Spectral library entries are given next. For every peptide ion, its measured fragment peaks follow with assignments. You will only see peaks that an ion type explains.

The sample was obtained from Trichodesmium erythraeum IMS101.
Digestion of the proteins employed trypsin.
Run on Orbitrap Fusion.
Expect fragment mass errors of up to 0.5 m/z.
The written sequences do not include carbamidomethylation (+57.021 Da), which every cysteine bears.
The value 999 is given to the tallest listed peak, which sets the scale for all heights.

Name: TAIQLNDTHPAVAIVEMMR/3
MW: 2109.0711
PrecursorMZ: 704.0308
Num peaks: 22
145.0 193 a2
157.1 46 y1-18
173.1 203 b2
175.0 72 y1
268.1 160 b3-18
286.2 68 b3
437.1 86 y3
566.2 78 y4
618.3 53 y11-18^2
665.2 120 y5
666.3 49 y5 isotope
778.3 91 y6
848.9 94 y15^2
849.3 216 y7
903.8 48 y16-18^2
948.4 104 y8
949.4 46 y8 isotope
1019.4 85 y9
1020.4 61 y9 isotope
1116.5 999 y10
1117.5 820 y10 isotope
1253.5 97 y11
How sure: firm, 99%